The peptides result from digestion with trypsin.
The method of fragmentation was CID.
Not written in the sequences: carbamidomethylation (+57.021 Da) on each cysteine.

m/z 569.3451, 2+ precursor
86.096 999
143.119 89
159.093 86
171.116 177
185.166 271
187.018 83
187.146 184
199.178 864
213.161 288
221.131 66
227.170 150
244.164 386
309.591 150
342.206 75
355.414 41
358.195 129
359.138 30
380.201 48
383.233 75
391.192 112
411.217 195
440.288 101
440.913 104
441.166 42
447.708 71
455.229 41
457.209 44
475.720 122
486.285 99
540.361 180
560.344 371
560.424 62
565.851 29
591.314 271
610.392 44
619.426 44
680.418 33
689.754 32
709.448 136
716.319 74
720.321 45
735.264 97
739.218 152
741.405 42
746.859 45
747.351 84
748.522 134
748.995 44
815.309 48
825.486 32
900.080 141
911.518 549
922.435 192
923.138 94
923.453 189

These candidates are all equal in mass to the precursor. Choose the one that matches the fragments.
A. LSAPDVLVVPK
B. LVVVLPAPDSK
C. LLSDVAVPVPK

Select C (LLSDVAVPVPK).

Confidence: 99%
Fragment assignments: 244.16 y(2) +PK; 440.29 y(4) +PV; 610.39 y(6) +AV; 709.45 y(7) +V; 911.52 y(9) +SD; 411.22 b(4)-H2O; 199.18 a(2); 560.34 precursor-H2O++; 86.10 L/I immonium